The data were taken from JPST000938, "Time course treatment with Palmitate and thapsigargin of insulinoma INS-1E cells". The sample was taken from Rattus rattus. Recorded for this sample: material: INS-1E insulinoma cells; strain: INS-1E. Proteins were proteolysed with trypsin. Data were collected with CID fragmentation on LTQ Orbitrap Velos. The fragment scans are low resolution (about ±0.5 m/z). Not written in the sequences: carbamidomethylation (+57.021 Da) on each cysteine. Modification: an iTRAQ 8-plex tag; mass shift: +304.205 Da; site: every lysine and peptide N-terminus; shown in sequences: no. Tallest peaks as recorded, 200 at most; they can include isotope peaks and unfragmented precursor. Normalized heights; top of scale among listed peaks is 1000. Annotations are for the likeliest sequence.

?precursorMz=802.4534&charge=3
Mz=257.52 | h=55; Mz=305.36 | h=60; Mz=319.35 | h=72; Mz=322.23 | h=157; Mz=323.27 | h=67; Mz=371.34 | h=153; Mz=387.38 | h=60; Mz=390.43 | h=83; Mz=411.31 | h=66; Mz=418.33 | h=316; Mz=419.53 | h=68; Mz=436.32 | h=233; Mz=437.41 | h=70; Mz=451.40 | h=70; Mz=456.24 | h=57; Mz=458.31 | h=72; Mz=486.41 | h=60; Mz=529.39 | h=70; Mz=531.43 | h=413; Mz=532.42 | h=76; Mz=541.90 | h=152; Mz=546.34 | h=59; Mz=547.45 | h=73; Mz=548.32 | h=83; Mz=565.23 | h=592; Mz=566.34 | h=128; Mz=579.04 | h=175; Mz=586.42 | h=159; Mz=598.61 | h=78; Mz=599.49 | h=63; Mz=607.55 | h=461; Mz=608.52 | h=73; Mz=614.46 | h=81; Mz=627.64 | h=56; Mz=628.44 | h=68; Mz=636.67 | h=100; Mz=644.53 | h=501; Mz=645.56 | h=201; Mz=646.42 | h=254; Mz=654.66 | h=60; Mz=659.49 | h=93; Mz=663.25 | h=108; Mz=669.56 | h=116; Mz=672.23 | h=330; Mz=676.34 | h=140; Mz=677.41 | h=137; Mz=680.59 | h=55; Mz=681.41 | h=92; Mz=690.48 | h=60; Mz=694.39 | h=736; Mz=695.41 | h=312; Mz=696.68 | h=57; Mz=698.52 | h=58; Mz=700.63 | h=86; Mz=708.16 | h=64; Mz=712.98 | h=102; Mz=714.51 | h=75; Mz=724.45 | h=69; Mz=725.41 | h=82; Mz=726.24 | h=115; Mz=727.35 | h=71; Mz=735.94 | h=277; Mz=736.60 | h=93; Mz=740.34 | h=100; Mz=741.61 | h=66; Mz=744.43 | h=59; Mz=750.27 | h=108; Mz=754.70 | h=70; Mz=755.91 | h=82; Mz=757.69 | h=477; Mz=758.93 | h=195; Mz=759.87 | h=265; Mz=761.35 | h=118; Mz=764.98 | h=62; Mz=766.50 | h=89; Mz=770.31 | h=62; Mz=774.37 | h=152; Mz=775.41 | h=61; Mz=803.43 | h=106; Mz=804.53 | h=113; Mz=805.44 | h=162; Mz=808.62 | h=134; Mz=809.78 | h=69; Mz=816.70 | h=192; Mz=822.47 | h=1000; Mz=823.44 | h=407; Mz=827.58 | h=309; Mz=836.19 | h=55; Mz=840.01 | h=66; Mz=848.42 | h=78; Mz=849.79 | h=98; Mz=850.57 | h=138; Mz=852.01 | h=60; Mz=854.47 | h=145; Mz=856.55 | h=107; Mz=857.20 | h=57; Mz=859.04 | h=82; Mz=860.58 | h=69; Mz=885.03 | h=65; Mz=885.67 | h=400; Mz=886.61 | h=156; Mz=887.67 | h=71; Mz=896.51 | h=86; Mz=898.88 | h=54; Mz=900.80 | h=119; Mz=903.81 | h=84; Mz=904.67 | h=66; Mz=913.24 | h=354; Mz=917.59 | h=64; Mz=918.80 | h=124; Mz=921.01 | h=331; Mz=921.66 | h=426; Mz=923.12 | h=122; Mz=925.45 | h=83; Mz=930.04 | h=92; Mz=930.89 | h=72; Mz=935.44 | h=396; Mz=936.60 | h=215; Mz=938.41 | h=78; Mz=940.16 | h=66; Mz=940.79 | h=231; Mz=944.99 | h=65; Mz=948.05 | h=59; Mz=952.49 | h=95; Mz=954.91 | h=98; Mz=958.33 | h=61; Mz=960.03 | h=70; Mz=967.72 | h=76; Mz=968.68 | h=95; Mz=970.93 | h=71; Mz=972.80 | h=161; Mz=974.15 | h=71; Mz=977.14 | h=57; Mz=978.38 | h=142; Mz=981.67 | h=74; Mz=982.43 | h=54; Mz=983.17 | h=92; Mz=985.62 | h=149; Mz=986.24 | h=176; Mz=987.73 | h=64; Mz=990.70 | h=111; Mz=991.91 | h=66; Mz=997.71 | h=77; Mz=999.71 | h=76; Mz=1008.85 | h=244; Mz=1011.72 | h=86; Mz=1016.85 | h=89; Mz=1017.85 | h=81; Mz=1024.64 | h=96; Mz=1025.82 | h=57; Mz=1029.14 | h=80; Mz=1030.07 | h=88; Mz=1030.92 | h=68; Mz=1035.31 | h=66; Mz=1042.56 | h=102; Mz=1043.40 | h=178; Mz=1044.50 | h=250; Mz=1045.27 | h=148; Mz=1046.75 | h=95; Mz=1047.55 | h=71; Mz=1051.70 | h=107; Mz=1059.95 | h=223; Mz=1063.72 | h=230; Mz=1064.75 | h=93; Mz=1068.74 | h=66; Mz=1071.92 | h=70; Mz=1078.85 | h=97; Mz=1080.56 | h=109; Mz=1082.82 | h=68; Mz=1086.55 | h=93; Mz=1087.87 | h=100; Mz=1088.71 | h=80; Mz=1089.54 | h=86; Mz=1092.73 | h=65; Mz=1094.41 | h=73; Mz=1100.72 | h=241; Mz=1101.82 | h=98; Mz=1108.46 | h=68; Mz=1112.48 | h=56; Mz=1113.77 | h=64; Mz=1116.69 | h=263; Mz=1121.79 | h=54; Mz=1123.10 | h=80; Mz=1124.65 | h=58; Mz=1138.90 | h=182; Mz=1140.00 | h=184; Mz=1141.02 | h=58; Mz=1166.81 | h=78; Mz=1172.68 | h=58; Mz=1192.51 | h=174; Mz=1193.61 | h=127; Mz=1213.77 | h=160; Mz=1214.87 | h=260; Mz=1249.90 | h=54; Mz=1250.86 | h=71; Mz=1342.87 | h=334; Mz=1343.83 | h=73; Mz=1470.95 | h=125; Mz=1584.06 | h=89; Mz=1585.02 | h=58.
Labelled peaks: y2 +FR at 322.23, y3 +N at 436.32, y4 +E at 565.23, y5 +E at 694.39, y6 +Q at 822.47, y7 +L at 935.44, b1 +L at 418.33, b2 +L at 531.43, b3 +L at 644.53, b4 +L at 757.69, b5 +Q at 885.67, b7 +SQ at 1100.72, b8 +L at 1213.77, b8++ at 607.55, b9 +E at 1342.87, b9++ at 672.23, b10 +Q at 1470.95, b10++ at 735.94, b11 +L at 1584.06, b12++ +Q at 856.55, b13++ +E at 921.01, b15++ +EN at 1042.56, y4-NH3 at 548.32, y5-H2O at 676.34, y6-NH3 at 805.44, b14++ or y16-H2O++ at 985.62, b1 M+1 at 419.53, y3 M+1 at 437.41, y4 M+1 at 566.34, b3 M+1 at 645.56, y5 M+1 at 695.41, y6 M+1 at 823.44, b5 M+1 at 886.61, y7 M+1 at 936.60, b7 M+1 at 1101.82, b9 M+1 at 1343.83, b11 M+1 at 1585.02
Rank 1: LLLLQSQLEQLQEENFR (fairly high)
Modifications: only the fixed ones
Elemental formula: C100[13C]7H177N28[15N]O33
Share of listed intensity explained: 38%
Backbone bonds with an ion: 14 of 16
From protein: Hook microtubule-tethering protein 2 (Hook2, A0ABK0LU36)
Location: 274-290
Neutral mass: 2404.338 Da